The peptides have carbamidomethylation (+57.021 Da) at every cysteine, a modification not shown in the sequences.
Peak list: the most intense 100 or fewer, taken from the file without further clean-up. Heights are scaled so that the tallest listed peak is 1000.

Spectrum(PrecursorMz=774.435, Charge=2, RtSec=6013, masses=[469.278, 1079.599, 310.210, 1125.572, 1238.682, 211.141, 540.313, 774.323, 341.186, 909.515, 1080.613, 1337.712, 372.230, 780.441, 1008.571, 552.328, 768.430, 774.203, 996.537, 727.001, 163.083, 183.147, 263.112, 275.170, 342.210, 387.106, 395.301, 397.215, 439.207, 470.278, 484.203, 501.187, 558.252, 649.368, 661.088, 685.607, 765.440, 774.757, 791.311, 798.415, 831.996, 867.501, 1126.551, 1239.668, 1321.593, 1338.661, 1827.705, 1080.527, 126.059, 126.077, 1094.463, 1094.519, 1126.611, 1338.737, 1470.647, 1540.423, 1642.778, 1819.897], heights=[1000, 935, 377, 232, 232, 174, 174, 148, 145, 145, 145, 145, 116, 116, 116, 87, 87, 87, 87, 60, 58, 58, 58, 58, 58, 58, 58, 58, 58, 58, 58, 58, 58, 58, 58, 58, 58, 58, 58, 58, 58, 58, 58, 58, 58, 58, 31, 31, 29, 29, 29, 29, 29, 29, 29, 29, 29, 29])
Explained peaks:
* 183.147 = a2
* 211.141 = b2
* 275.170 = y2
* 310.210 = b3
* 372.230 = y3
* 469.278 = y4
* 470.278 = y4+i
* 540.313 = y5
* 765.440 = p-H2O^2
* 768.430 = y7
* 780.441 = b7
* 867.501 = y8
* 996.537 = y9
* 1008.571 = b9
* 1079.599 = b10
* 1125.572 = y10
* 1238.682 = y11
* 1337.712 = y12
Candidate sequences:
1) PLVIEEVEVAPPQK, very strong
Mods: none
Calculated mass: 1546.8607 Da
Share of listed intensity explained: 63%
Backbone bonds with an ion: 10 of 13
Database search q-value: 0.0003
Observed mass: 1546.855 Da

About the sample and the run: Organism: Arabidopsis thaliana. Digestion: trypsin. Spectra were acquired on TripleTOF 5600.